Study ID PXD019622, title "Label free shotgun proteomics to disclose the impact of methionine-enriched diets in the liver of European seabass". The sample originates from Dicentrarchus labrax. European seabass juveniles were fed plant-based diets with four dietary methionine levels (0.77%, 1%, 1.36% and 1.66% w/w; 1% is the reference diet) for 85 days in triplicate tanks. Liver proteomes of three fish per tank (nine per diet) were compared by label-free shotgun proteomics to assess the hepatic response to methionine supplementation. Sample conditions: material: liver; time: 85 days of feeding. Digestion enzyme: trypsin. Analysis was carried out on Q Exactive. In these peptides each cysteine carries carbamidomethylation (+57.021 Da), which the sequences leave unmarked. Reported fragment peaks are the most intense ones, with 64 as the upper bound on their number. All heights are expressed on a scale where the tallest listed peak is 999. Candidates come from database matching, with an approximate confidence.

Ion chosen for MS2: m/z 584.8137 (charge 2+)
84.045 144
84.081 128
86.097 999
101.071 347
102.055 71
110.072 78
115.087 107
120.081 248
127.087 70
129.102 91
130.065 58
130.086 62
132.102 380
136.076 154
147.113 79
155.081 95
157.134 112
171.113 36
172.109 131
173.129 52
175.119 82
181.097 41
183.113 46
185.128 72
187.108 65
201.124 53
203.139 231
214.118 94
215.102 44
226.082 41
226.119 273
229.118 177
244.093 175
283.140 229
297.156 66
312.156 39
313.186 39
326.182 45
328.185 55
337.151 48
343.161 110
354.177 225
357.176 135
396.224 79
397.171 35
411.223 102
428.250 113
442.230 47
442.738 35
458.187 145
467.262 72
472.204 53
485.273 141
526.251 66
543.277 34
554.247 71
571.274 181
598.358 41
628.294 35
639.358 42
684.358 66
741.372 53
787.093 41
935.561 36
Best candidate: IDVNEIGPQAL - very strong
Molecular formula: C51H85N13O18; Calculated monoisotopic mass: 1167.6136 Da; Error: -0.6 ppm; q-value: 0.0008; Neutral mass: 1167.613 Da; Termini: one end was not made by the enzyme; Residues the ladder does not order: I1-D2, P8-Q9
Peak assignments: 132.102 [y(1)] | 203.139 [y(2)] | 428.250 [y(4)] | 485.273 [y(5)] | 598.358 [y(6)] | 229.118 [b(2)] | 328.185 [b(3)] | 442.230 [b(4)] | 571.274 [b(5)] | 684.358 [b(6)] | 741.372 [b(7)] | 185.128 [y(2)-H2O] | 313.186 [y(3)-H2O] | 411.223 [y(4)-NH3] | 554.247 [b(5)-NH3] | 201.124 [a(2)] | 543.277 [a(5)] | 283.140 [int. GPQ] | 297.156 [int. PQA] | 343.161 [int. VNE] | 354.177 [int. GPQA] | 357.176 [int. NEI] | 396.224 [int. IGPQ] | 458.187 [int. DVNE] | 84.045 [immonium E-H2O] | 86.097 [immonium L/I] | 101.071 [immonium Q] | 102.055 [immonium E]